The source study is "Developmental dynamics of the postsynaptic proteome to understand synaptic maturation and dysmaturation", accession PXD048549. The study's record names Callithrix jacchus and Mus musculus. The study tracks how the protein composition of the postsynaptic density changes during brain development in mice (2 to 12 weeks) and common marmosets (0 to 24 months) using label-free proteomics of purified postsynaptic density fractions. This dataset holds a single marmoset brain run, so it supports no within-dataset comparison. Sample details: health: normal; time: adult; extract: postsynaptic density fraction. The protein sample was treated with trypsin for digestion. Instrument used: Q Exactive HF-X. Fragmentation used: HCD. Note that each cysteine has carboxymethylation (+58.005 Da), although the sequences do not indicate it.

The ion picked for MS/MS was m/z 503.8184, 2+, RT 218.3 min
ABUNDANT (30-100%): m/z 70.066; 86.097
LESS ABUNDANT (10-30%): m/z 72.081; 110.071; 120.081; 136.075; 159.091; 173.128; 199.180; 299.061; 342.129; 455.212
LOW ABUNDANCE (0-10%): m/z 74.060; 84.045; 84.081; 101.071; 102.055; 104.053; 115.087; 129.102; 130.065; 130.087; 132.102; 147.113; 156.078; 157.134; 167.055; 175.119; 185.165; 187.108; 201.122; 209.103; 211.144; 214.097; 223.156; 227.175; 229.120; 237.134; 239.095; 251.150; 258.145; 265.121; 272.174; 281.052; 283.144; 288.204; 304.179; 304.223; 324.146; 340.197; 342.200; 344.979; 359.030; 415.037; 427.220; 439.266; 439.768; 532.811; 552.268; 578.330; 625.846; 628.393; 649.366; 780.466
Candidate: ILDLLVHAI
Probability correct: 0.40
Ion assignments:
  72.081 Imm-V
  86.097 Imm-L/I
  110.071 Imm-H
  132.102 y1
  199.180 a2
  227.175 b2
  340.197 y3
  342.200 b3
  439.266 y4
  780.466 y7